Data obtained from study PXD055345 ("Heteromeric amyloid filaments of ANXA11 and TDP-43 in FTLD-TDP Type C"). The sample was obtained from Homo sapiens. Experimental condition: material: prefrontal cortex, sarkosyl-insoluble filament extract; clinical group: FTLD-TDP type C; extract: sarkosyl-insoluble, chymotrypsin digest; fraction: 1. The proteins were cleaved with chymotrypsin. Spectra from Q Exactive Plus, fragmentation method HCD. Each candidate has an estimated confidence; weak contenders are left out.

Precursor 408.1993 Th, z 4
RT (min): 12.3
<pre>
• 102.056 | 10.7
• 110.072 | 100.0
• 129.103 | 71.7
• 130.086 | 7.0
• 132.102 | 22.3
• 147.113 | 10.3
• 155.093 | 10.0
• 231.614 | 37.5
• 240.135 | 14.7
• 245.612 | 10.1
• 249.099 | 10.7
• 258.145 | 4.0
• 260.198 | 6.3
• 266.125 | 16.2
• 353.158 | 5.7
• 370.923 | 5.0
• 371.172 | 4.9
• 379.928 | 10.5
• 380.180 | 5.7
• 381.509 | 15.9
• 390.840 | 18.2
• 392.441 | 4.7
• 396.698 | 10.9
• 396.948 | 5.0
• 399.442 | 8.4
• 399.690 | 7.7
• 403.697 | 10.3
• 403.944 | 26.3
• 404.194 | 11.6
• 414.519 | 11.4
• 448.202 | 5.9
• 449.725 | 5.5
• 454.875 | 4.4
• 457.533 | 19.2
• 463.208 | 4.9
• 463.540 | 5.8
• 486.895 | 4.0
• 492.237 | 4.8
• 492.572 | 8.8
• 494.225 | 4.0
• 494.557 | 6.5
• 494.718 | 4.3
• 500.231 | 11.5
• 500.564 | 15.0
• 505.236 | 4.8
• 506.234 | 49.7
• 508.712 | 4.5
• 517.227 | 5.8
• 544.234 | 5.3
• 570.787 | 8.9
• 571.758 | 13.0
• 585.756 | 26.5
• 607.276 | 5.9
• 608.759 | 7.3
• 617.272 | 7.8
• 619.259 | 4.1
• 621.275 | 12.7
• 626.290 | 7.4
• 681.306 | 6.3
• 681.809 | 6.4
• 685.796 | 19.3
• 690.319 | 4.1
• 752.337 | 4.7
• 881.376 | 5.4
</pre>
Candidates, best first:
1. HQSHEEREHAEKL (confidence 99%)
Elemental formula: C67H104N24O24 | Calculated mass: 1628.7655 Da | Intensity explained: 51% | Bonds covered: 9 of 12 | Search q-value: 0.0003
Peak identities:
<pre>
• 102.056 | 10.7 <Imm-E>
• 110.072 | 100.0 <Imm-H>
• 129.103 | 71.7 <?>
• 130.086 | 7.0 <?>
• 132.102 | 22.3 <y_1>
• 147.113 | 10.3 <?>
• 155.093 | 10.0 <?>
• 231.614 | 37.5 <?>
• 240.135 | 14.7 <EK-H2O internal>
• 245.612 | 10.1 <b_4²⁺>
• 249.099 | 10.7 <b_2-NH3>
• 258.145 | 4.0 <EK internal>
• 260.198 | 6.3 <y_2>
• 266.125 | 16.2 <b_2>
• 353.158 | 5.7 <b_3>
• 370.923 | 5.0 <?>
• 371.172 | 4.9 <?>
• 379.928 | 10.5 <?>
• 380.180 | 5.7 <?>
• 381.509 | 15.9 <?>
• 390.840 | 18.2 <b_9³⁺>
• 392.441 | 4.7 <?>
• 396.698 | 10.9 <?>
• 396.948 | 5.0 <?>
• 399.442 | 8.4 <?>
• 399.690 | 7.7 <?>
• 403.697 | 10.3 <parent-H2O⁴⁺>
• 403.944 | 26.3 <parent-NH3⁴⁺>
• 404.194 | 11.6 <parent-NH3⁴⁺ 13C>
• 414.519 | 11.4 <b_10³⁺>
• 448.202 | 5.9 <?>
• 449.725 | 5.5 <?>
• 454.875 | 4.4 <?>
• 457.533 | 19.2 <b_11³⁺>
• 463.208 | 4.9 <?>
• 463.540 | 5.8 <?>
• 486.895 | 4.0 <?>
• 492.237 | 4.8 <?>
• 492.572 | 8.8 <?>
• 494.225 | 4.0 <?>
• 494.557 | 6.5 <?>
• 494.718 | 4.3 <?>
• 500.231 | 11.5 <b_12³⁺>
• 500.564 | 15.0 <b_12³⁺ 13C>
• 505.236 | 4.8 <?>
• 506.234 | 49.7 <?>
• 508.712 | 4.5 <b_8-NH3²⁺>
• 517.227 | 5.8 <b_8²⁺>
• 544.234 | 5.3 <EERE internal>
• 570.787 | 8.9 <y_9²⁺>
• 571.758 | 13.0 <?>
• 585.756 | 26.5 <b_9²⁺>
• 607.276 | 5.9 <?>
• 608.759 | 7.3 <?>
• 617.272 | 7.8 <?>
• 619.259 | 4.1 <b_5>
• 621.275 | 12.7 <b_10²⁺>
• 626.290 | 7.4 <?>
• 681.306 | 6.3 <?>
• 681.809 | 6.4 <?>
• 685.796 | 19.3 <b_11²⁺>
• 690.319 | 4.1 <?>
• 752.337 | 4.7 <?>
• 881.376 | 5.4 <?>
</pre>